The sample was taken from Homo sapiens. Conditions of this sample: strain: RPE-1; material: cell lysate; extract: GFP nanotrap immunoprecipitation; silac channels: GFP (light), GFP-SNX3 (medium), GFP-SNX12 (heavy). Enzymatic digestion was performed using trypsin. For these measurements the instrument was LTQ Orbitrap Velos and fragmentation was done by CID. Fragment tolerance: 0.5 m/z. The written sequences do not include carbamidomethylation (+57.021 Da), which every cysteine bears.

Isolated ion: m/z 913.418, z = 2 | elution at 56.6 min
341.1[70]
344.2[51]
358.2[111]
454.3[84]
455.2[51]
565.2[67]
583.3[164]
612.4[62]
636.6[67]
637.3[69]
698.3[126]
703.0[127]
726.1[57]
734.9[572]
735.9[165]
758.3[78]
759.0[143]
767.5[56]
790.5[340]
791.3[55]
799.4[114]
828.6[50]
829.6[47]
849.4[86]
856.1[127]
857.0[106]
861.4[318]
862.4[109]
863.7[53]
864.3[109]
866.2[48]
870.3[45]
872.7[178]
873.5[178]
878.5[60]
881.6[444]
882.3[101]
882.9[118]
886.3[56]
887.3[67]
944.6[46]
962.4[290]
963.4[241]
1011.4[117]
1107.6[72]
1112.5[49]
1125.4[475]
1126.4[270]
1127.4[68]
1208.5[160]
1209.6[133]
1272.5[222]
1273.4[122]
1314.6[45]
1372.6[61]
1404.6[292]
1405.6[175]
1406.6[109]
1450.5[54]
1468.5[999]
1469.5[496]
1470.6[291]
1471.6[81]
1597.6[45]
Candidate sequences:
1) NNEPVM[+15.9949]YTYDEYK[+8.0142]K[+8.0142] (confidence 99%)
Mods: oxidation on M6, a heavy SILAC label on K13 and a heavy SILAC label on K14 | Calculated mass: 1824.8211 Da | Protein's organism: Homo sapiens | Measured neutral mass: 1824.821 Da
Peaks accounted for: 341.1 b3-NH3, 358.2 b3, 454.3 y3, 565.2 y4-H2O, 583.3 y4, 698.3 y5, 734.9 y11^2+, 790.5 y12-H2O^2+, 799.4 y12^2+, 861.4 y6, 862.4 y6 iso1, 864.3 b7, 962.4 y7, 1107.6 y8-H2O, 1125.4 y8, 1126.4 y8 iso1, 1272.5 y9, 1273.4 y9 iso1, 1372.6 b11, 1450.5 y11-H2O, 1468.5 y11, 1469.5 y11 iso1, 1597.6 y12